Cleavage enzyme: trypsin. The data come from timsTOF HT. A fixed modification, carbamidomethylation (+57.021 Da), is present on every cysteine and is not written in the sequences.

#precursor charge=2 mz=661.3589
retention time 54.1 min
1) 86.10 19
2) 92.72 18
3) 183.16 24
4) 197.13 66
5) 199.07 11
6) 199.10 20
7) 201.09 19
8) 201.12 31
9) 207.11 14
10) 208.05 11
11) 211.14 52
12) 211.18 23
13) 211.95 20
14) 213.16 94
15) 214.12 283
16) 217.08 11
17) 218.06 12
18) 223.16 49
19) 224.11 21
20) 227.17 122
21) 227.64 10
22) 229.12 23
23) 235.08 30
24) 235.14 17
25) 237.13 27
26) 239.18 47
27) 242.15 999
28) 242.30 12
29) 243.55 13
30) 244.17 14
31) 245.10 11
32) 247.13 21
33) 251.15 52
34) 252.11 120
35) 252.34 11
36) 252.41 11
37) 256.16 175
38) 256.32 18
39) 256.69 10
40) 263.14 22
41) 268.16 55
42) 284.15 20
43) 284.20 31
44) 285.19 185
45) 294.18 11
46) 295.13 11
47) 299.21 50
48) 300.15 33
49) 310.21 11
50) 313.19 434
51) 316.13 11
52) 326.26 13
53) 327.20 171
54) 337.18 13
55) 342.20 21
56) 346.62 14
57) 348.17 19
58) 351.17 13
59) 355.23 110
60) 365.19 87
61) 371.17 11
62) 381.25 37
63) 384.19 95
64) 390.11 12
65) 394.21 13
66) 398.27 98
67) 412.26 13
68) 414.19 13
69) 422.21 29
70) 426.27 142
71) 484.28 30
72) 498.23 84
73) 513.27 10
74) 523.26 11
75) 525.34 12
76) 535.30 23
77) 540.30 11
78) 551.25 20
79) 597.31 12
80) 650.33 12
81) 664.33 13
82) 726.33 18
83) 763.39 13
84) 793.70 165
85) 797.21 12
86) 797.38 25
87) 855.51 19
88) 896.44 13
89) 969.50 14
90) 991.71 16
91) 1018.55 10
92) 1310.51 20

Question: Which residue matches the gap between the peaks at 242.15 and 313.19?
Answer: Here the gap is 71.04, a match for alanine (A) with its residue mass of 71.04.

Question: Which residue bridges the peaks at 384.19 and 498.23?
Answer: Gap of 114.04 observed, consistent with residue mass 114.04 for asparagine (N).

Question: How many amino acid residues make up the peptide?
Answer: Its length is 13 residues.

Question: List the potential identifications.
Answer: {"VAAALVEAVNHID": "99%"}

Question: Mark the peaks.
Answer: 247.13 (y2), 384.19 (y3), 498.23 (y4), 597.31 (y5), 797.38 (y7), 896.44 (y8), 242.15 (b3), 313.19 (b4), 426.27 (b5), 525.34 (b6), 229.12 (y2-H2O), 650.33 (y6-H2O), 285.19 (a4), 398.27 (a5), 214.12 (internal AAA), 256.16 (internal AAL), 284.20 (internal ALV), 327.20 (internal AAAL), 342.20 (internal LVE), 355.23 (internal AALV), 422.21 (internal AVNH), 86.10 (imm. L/I)

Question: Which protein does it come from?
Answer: Hemoglobin subunit alpha-A (A0A8B9IH73, Anser cygnoides), residues 63 to 75 (other genes whose proteins hold it: 2).